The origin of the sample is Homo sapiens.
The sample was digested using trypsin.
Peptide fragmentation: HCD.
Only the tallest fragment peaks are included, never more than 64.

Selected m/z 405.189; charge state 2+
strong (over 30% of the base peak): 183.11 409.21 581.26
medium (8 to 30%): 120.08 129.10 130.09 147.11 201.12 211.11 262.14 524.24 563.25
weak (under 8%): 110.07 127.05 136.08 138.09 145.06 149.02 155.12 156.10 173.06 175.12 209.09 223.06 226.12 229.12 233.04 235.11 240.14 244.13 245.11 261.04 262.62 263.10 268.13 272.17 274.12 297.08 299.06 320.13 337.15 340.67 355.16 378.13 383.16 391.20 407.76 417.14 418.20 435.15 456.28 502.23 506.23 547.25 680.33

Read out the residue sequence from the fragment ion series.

Neutral precursor mass: 808.363 Da, from m/z 405.189 at charge 2+.

The y series is read from the C-terminus and starts from water plus a proton (19.018):
y1 147.11: +128.09 = K
y2 262.14: +115.03 = D
y3 409.21: +147.07 = F
y4 524.24: +115.03 = D
y5 581.26: +57.02 = G
y6 680.33: +99.07 = V
What remains between the final y ion and the whole peptide (MH+)? 129.04 = E

The peptide assignment is EVGDFDK, for which the calculated mass is 808.360 Da.

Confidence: firm, 99%
Fragment annotation: y1 at 147.11; y2 at 262.14; y3 at 409.21; y4 at 524.24; y4^2+ at 262.62; y5 at 581.26; y6 at 680.33; y6^2+ at 340.67; b2 at 229.12; y1-H2O at 129.10; y1-NH3 at 130.09; y2-H2O at 244.13; y2-NH3 at 245.11; y3-H2O at 391.20; y4-H2O at 506.23; y5-H2O at 563.25; b2-H2O at 211.11; b3-H2O at 268.13; b4-H2O at 383.16; a2 at 201.12; int GD-CO at 145.06; int GD at 173.06; int DF-CO at 235.11; int DF at 263.10; int GDF at 320.13; int DFD at 378.13; int GDFD at 435.15; imm(F) at 120.08